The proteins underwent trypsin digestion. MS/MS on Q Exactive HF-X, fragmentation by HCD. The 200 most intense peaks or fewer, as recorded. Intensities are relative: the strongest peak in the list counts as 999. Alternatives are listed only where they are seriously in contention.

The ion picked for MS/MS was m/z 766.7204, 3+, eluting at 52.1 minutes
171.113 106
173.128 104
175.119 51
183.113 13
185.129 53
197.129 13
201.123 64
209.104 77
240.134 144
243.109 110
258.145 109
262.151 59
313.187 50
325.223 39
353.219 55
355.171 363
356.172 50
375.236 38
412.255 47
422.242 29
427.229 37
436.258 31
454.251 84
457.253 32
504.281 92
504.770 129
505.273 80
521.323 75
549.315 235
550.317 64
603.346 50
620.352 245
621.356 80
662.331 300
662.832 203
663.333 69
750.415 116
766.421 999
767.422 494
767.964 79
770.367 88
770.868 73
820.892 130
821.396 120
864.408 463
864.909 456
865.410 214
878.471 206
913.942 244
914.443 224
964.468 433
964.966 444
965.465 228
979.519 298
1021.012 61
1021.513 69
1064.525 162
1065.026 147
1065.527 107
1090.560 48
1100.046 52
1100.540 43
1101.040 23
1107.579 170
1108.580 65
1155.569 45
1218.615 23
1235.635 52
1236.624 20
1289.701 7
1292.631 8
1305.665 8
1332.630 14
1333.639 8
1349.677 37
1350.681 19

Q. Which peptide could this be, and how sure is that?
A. VASITVSTTDWEPSNPRPQGR
Posterior probability: 99%

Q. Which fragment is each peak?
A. b2 (171.113); SI-CO internal (173.128); y1 (175.119); SI-H2O internal (183.113); SI internal (201.123); b3-H2O (240.134); b3 (258.145); b4-H2O (353.219); y4 (457.253); y9 2+ (504.770); y9 2+ isotope (505.273); y11 2+ (662.331); y11 2+ isotope (662.832); y11 2+ 2nd isotope (663.333); y13 2+ (770.367); y13 2+ isotope (770.868); y14 2+ (820.892); y14 2+ isotope (821.396); y15 2+ (864.408); y15 2+ isotope (864.909); y15 2+ 2nd isotope (865.410); y16 2+ (913.942); y16 2+ isotope (914.443); y17 2+ (964.468); y17 2+ isotope (964.966); y17 2+ 2nd isotope (965.465); y18 2+ (1021.012); y18 2+ isotope (1021.513); y19 2+ (1064.525); y19 2+ isotope (1065.026); y19 2+ 2nd isotope (1065.527); y20 2+ (1100.046); y20 2+ isotope (1100.540); y20 2+ 2nd isotope (1101.040)
Likely co-fragmented peptide: AINQQTGAFVEISR/2 at m/z 767.40, with b2 (185.129); y2 (262.151); y3 (375.236); b4 (427.229); y4 (504.281); y5 (603.346); y6 (750.415); y8 (878.471); y9 (979.519); y10 (1107.579); y11 (1235.635); y12 (1349.677)